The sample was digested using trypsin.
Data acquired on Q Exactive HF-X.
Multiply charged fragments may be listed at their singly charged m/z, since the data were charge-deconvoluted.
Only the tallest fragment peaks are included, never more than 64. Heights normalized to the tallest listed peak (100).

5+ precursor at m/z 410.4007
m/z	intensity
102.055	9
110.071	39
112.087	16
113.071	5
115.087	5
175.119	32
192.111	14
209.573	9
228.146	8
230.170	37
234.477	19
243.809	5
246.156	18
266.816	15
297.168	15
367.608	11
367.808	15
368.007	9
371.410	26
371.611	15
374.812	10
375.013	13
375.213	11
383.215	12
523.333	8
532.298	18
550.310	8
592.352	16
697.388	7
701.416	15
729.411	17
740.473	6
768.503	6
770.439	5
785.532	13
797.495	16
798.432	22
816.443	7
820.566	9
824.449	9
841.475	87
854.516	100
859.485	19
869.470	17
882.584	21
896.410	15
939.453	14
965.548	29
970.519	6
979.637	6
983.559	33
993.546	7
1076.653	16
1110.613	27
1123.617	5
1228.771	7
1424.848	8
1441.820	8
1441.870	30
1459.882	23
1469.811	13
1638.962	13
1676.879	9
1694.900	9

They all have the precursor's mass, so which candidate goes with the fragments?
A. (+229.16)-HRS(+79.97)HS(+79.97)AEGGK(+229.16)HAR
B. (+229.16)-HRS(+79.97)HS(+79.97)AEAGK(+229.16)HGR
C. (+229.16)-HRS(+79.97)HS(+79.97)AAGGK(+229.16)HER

Select A ((+229.16)-HRS(+79.97)HS(+79.97)AEGGK(+229.16)HAR). The matched b and y ions number 9 for A, 4 for B and 3 for C.

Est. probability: 99%
Fragment ions: immonium E 102.055, immonium H 110.071, immonium R-NH3 112.087, y1 175.119, y3++ 192.111, y2-H2O 228.146, whole tag 230.170, y2 246.156, y3 383.215, b2 523.333, b3-H3PO4 592.352, b4-H3PO4 729.411, y4 740.473, y5 797.495, y6 854.516, b5-H3PO4 896.410, y7-H2O 965.548, y7 983.559, y9-H3PO4 1123.617